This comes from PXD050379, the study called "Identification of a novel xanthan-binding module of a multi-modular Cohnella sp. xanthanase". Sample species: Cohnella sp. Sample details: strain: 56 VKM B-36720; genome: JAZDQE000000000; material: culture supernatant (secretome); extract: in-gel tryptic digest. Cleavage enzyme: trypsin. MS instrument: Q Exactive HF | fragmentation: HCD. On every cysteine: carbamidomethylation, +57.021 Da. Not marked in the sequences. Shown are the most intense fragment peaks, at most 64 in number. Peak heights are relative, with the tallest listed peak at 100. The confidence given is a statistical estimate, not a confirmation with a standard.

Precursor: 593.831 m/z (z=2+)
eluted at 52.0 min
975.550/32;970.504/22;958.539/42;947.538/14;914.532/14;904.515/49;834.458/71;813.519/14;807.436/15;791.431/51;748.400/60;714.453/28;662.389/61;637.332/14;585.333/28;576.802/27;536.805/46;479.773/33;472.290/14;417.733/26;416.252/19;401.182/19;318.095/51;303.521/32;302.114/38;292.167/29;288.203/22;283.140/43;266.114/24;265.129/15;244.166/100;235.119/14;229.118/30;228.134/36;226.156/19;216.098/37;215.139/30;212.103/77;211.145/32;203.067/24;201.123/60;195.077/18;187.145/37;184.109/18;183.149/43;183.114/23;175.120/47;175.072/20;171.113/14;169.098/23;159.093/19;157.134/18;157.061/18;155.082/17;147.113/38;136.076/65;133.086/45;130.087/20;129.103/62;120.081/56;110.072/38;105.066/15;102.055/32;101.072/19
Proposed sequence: NPALEGFTLPK, 99%
Cleavages seen: 7 of 10
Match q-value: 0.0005
Measured neutral mass: 1185.647 Da
Matched peaks:
* 147.113 = y1
* 244.166 = y2
* 662.389 = y6
* 791.431 = y7
* 904.515 = y8
* 975.550 = y9
* 536.805 = y10++
* 212.103 = b2
* 283.140 = b3
* 129.103 = y1-H2O
* 130.087 = y1-NH3
* 226.156 = y2-H2O
* 195.077 = b2-NH3
* 265.129 = b3-H2O
* 266.114 = b3-NH3
* 184.109 = a2
* 102.055 = imm(E)
* 120.081 = imm(F)